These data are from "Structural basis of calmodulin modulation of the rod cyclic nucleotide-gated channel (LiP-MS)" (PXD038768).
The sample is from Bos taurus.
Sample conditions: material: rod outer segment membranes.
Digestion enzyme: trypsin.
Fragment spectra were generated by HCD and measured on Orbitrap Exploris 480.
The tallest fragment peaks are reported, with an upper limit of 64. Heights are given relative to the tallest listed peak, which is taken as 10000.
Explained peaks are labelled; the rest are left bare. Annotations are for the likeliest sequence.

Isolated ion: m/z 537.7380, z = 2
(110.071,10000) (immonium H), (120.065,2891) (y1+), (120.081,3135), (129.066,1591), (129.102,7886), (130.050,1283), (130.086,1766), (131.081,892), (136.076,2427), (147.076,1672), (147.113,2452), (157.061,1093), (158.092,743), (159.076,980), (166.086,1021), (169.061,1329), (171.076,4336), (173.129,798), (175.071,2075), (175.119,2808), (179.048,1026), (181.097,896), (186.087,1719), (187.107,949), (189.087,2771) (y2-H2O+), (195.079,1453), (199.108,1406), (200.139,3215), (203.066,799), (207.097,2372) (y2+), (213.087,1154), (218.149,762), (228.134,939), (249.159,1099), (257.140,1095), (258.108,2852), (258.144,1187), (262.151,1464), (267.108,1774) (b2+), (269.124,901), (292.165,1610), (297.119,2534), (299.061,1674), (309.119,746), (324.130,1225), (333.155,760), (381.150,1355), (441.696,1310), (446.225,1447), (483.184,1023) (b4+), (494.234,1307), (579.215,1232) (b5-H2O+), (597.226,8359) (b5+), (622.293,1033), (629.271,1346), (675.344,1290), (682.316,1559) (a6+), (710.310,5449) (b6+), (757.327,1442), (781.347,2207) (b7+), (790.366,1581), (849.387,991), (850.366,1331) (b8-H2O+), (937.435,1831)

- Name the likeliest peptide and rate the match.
  1. HEDTNLASST | almost certain, 99%